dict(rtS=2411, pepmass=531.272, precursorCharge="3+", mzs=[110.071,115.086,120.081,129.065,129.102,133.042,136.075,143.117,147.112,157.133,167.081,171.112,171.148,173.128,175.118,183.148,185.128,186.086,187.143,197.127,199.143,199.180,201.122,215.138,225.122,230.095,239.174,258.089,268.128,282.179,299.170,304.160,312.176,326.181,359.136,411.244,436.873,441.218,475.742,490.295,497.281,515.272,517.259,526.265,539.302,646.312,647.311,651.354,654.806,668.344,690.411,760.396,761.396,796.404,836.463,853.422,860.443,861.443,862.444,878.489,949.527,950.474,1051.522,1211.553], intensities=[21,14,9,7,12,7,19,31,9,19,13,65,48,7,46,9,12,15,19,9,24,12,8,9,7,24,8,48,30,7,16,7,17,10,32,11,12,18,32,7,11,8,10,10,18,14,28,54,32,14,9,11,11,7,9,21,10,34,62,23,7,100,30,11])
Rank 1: VAIPC[+57.0215]TPGQEQVHR (confidence 0.99)
Formula: C67H110N22O21S; Share of listed intensity explained: 42%; Backbone bonds with an ion: 12 of 13; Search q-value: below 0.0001
Marked peaks: 110.071 = Imm-H, 133.042 = Imm-C(cam), 143.117 = a2, 171.112 = b2, 175.118 = y1, 282.179 = internal AIP, 312.176 = y2, 359.136 = internal PC[+57.0215]T, 411.244 = y3, 436.873 = y11(3+), 475.742 = y8(2+), 517.259 = y9-18(2+), 526.265 = y9(2+), 539.302 = y4, 654.806 = y11(2+), 668.344 = y5, 796.404 = b8, 853.422 = y7, 950.474 = y8, 1051.522 = y9, 1211.553 = y10

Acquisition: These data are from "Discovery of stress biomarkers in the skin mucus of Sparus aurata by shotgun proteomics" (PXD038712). The sample material stems from Sparus aurata. Sample conditions: material: skin mucus; treatment: hypoxia. Protein digestion was performed with trypsin. MS used: Q Exactive.